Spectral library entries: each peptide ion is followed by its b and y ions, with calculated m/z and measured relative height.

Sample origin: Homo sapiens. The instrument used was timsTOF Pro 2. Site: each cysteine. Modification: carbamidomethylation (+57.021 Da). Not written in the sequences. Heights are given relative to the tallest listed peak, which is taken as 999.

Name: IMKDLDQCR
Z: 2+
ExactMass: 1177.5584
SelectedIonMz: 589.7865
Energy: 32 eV
data:
- [335.150, 132, "y2"]
- [463.208, 285, "y3"]
- [488.254, 505, "b4"]
- [578.235, 516, "y4"]
- [601.338, 604, "b5"]
- [691.319, 428, "y5"]
- [716.365, 263, "b6"]
- [806.346, 999, "y6"]
- [934.441, 340, "y7"]
- [1065.482, 790, "y8"]

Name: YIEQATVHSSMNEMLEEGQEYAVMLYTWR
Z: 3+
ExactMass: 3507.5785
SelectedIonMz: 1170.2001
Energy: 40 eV
data:
- [361.198, 400, "y2"]
- [462.246, 105, "y3"]
- [625.309, 999, "y4"]
- [867.895, 126, "b15^2"]
- [869.434, 284, "y6"]
- [887.909, 620, "y14^2"]
- [932.416, 263, "b16^2"]
- [968.502, 526, "y7"]
- [996.938, 221, "b17^2"]
- [1153.999, 536, "b20^2"]
- [1271.049, 126, "b22^2"]
- [1320.583, 263, "b23^2"]
- [1386.104, 116, "b24^2"]
- [1442.646, 116, "b25^2"]
- [1524.177, 105, "b26^2"]
- [1574.701, 126, "b27^2"]
- [1645.768, 137, "y13"]

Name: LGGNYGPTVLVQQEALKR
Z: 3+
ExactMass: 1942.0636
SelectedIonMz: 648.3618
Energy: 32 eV
data:
- [228.134, 455, "b3"]
- [342.177, 389, "b4"]
- [416.298, 466, "y3"]
- [436.751, 999, "y7^2"]
- [486.285, 611, "y8^2"]
- [487.335, 710, "y4"]
- [505.241, 111, "b5"]
- [542.827, 621, "y9^2"]
- [562.262, 300, "b6"]
- [592.362, 400, "y10^2"]
- [616.378, 255, "y5"]
- [691.412, 500, "y12^2"]
- [719.922, 633, "y13^2"]
- [744.436, 500, "y6"]
- [760.362, 233, "b8"]
- [801.454, 133, "y14^2"]
- [858.476, 144, "y15^2"]
- [872.495, 799, "y7"]
- [915.497, 755, "y17^2"]
- [971.563, 599, "y8"]
- [972.515, 255, "b10"]
- [1084.647, 788, "y9"]
- [1183.716, 366, "y10"]
- [1381.816, 155, "y12"]

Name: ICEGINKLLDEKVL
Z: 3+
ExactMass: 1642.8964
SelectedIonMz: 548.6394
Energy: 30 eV
data:
- [231.170, 691, "y2"]
- [274.122, 654, "b2"]
- [302.171, 999, "y5^2"]
- [359.265, 740, "y3"]
- [408.208, 271, "b7^2"]
- [460.186, 752, "b4"]
- [464.750, 271, "b8^2"]
- [479.303, 308, "y8^2"]
- [488.308, 296, "y4"]
- [573.270, 382, "b5"]
- [578.805, 136, "b10^2"]
- [603.335, 321, "y5"]
- [621.377, 284, "y11^2"]
- [685.898, 123, "y12^2"]
- [716.419, 506, "y6"]
- [756.908, 259, "b13^2"]
- [1071.641, 136, "y9"]

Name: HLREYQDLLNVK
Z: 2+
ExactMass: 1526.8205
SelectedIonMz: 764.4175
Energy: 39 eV
data:
- [360.224, 513, "y3"]
- [536.294, 694, "b4"]
- [586.392, 569, "y5"]
- [942.443, 999, "b7"]
- [1168.611, 541, "b9"]

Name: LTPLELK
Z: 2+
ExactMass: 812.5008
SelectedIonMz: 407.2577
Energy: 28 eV
data:
- [260.197, 387, "y2"]
- [389.239, 500, "y3"]
- [425.276, 193, "b4"]
- [502.324, 725, "y4"]
- [599.376, 999, "y5"]

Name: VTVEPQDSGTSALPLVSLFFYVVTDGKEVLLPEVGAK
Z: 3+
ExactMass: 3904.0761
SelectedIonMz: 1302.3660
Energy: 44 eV
data:
- [429.234, 999, "b4"]
- [600.335, 403, "y6"]
- [856.405, 368, "b8"]
- [913.426, 368, "b9"]
- [1014.474, 175, "b10"]
- [1101.506, 526, "b11"]
- [1446.312, 175, "y27^2"]